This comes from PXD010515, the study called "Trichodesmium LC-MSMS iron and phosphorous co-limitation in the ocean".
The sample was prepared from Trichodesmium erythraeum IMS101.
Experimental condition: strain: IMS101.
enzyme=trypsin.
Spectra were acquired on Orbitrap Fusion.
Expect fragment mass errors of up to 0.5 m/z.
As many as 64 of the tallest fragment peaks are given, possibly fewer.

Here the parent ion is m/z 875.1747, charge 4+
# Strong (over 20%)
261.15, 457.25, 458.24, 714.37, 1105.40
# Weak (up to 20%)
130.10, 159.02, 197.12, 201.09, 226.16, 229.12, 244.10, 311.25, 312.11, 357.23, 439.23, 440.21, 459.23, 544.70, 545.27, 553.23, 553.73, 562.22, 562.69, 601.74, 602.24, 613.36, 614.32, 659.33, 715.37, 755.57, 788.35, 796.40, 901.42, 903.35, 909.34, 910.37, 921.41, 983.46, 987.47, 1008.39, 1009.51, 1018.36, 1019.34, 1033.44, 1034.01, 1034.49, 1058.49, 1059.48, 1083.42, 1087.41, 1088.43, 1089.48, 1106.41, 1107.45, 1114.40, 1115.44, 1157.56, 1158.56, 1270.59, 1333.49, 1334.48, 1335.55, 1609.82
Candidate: KLDSTNEDDSPMVTEEDIAHIVASWTGVPVNK (confident)
Modifications: none
Formula: C150H237N39O55S
Theoretical neutral mass: 3496.6668 Da
Precursor mass error: +0.8 ppm
Cleavages seen: 20 of 31
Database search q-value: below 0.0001
Protein match: ATPase AAA-2 (Tery_2437, Q112C2)
Species: Trichodesmium erythraeum
Measured neutral mass: 3496.670 Da
Identified fragments: y1-NH3 130.10 | Imm-W 159.02 | y4(2+) 229.12 | y2-NH3 244.10 | y2 261.15 | b3 357.23 | y4-H2O 439.23 | y4 457.25 | y4 iso1 458.24 | b5 545.27 | b10(2+) 553.23 | b11(2+) 601.74 | y6 613.36 | y6 iso1 614.32 | b6 659.33 | y7 714.37 | y7 iso1 715.37 | b7 788.35 | y15(2+) 796.40 | b8 903.35 | y18(2+) 983.46 | y9 987.47 | b9 1018.36 | b9 iso1 1019.34 | y19(2+) 1034.01 | y10 1058.49 | y10 iso1 1059.48 | b10-H2O 1087.41 | b10 1105.40 | b10 iso1 1106.41 | b20(2+) 1114.40 | y11 1157.56 | y12 1270.59 | b12 1333.49 | b12 iso1 1334.48